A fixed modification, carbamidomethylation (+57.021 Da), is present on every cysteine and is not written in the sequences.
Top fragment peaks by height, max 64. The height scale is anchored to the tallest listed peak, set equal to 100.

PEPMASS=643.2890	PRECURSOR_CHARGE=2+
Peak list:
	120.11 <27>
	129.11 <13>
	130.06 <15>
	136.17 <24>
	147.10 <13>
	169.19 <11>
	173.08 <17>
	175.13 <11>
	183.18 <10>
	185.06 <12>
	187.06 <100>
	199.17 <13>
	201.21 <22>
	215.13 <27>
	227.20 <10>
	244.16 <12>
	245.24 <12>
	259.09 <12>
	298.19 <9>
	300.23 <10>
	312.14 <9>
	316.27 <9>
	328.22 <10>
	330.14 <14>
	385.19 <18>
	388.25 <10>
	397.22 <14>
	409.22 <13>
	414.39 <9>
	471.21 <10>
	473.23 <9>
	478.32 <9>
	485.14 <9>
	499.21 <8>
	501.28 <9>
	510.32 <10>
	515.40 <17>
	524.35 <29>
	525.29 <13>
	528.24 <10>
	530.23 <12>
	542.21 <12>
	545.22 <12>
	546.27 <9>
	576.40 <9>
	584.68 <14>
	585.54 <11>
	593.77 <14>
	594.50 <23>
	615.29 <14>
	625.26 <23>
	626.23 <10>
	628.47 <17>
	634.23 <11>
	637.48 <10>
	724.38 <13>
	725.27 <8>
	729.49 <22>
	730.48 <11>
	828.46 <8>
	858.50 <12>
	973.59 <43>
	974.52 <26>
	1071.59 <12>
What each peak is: 147.10: y1 | 414.39: y6++ | 1071.59: y8 | 215.13: b2 | 330.14: b3 | 129.11: y1-H2O | 130.06: y1-NH3 | 515.40: y4-H3PO4 | 628.47: y5-H3PO4 | 729.49: y6-H3PO4 | 858.50: y7-H3PO4 | 973.59: y8-H3PO4 | 312.14: b3-H2O | 542.21: b5-H2O | 187.06: a2 | 594.50: parent-H3PO4++ | 634.23: parent-H2O++ | 730.48: y6-H3PO4 M+1 | 974.52: y8-H3PO4 M+1
Best candidate: DVDETIS[Phospho]WIK [0.95]
PTMs: phosphorylation on S7
Calculated mass: 1284.5639 Da
Precursor mass error: -0.4 ppm
Explained intensity: 42%
Precursor neutral mass: 1284.563 Da

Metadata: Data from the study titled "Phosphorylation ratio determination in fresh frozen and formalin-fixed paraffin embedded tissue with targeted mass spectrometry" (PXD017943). The sample was sourced from Homo sapiens. Sample conditions: material: fresh frozen brain tissue; clinical group: normal brain. Instrument for these spectra: Orbitrap Fusion Lumos. Expect fragment mass errors of up to 0.5 m/z.